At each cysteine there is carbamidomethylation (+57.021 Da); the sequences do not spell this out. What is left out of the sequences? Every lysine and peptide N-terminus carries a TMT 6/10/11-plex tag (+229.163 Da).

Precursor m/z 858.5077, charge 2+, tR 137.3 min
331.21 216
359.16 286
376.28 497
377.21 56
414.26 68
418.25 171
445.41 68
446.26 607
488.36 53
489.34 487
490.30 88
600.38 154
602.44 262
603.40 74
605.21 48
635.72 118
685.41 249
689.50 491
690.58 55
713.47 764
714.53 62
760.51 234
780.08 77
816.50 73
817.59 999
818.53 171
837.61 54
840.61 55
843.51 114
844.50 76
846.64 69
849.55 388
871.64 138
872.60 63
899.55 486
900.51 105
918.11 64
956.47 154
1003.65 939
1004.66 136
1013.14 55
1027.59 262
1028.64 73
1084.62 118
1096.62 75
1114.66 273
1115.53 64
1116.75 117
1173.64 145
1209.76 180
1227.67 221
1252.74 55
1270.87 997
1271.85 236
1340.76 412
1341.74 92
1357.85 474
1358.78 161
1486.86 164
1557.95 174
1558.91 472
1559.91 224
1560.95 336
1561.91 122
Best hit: ESPGLWGASILK (high, 99%)
Modifications: only the fixed ones | Theoretical neutral mass: 1715.0024 Da | Precursor mass error: -0.9 ppm | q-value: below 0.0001 | From protein: Protein AHNAK2 (AHNAK2, Q8IVF2) | Location: 5427-5438 | Species: Homo sapiens | Precursor neutral mass: 1715.001 Da
Marked peaks: y1 (376.28), y2 (489.34), y3 (602.44), y4 (689.50), y5 (760.51), y6 (817.59), y7 (1003.65), y8 (1116.75), y9 (1173.64), y10 (1270.87), y11 (1357.85), b1 (359.16), b2 (446.26), b4 (600.38), b5 (713.47), b6 (899.55), b7 (956.47), b8 (1027.59), b9 (1114.66), b10 (1227.67), b11 (1340.76), y10-H2O (1252.74), b9-H2O (1096.62), b10-H2O (1209.76), a1 (331.21), a2 (418.25), a5 (685.41), parent-H2O^2 (849.55), y1+i (377.21), y2+i (490.30), y3+i (603.40), y4+i (690.58), b5+i (714.53), y6+i (818.53), b6+i (900.51), y7+i (1004.66), b8+i (1028.64), b9+i (1115.53), y10+i (1271.85), b11+i (1341.74), y11+i (1358.78)

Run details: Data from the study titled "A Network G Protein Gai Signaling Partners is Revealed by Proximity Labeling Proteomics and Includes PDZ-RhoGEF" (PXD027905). The sample was obtained from Homo sapiens. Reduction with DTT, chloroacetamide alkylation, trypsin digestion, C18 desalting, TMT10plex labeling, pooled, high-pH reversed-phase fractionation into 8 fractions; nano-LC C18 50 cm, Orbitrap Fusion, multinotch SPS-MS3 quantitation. The digest was prepared with trypsin. Precursors were fragmented using CID; instrument: Orbitrap Fusion. Fragment masses are of low resolution, good to about 0.5 m/z.